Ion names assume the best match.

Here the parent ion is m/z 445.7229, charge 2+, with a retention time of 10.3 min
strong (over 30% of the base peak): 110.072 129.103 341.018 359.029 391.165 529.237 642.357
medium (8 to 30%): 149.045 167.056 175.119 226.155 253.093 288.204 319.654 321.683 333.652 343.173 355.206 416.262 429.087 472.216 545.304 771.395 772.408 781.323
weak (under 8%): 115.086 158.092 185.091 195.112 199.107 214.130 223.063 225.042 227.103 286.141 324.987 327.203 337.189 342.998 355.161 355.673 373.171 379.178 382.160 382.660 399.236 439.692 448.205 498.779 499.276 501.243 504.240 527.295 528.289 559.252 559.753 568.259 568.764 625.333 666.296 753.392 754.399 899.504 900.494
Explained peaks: -
Call: no reliable match
Part of the spectrum fits: RGEEGHDPKEPEQLR (4+), giving 175.119 is y1; 214.130 is b2; 288.204 is y2; 343.173 is b3; 416.262 is y3; 472.216 is b4; 529.237 is b5; 545.304 is y4; 642.357 is y5; 666.296 is b6; 771.395 is y6; 781.323 is b7

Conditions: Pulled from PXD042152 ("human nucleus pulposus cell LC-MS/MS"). The sample material stems from Homo sapiens. Conditions of this sample: material: nucleus pulposus cells; treatment: antibody immunoprecipitation; extract: co-immunoprecipitate, SDS-PAGE in-gel digest. Proteolytic enzyme: trypsin. How were the spectra acquired? On Q Exactive, using HCD.